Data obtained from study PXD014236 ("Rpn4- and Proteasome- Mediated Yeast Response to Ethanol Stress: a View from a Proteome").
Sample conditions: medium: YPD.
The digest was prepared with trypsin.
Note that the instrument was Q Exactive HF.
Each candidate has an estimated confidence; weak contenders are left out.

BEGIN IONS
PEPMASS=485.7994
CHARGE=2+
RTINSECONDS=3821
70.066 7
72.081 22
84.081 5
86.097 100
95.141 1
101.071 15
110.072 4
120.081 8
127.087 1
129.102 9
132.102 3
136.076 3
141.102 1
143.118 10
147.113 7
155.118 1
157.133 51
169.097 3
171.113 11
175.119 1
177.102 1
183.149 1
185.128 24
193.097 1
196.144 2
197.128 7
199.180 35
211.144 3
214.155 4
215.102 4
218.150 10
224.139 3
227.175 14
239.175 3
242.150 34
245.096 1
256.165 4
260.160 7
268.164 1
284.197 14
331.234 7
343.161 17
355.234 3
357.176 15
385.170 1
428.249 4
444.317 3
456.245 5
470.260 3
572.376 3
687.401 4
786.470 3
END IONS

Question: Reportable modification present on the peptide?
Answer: No, none.

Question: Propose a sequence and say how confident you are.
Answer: ALVDQLIAK
Confidence: 99%
Other possibilities: n/a

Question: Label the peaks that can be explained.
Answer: 147.113 is y1, 218.150 is y2, 331.234 is y3, 444.317 is y4, 572.376 is y5, 687.401 is y6, 786.470 is y7, 185.128 is b2, 284.197 is b3, 129.102 is y1-H2O, 157.133 is a2, 199.180 is int(LI-CO), 214.155 is int(QL-CO), 215.102 is int(VD), 227.175 is int(LI), 242.150 is int(QL), 343.161 is int(VDQ), 355.234 is int(QLI), 357.176 is int(DQL), 456.245 is int(LVDQ), 470.260 is int(DQLI), 72.081 is imm. V, 84.081 is imm. K-NH3, 86.097 is imm. L/I, 101.071 is imm. Q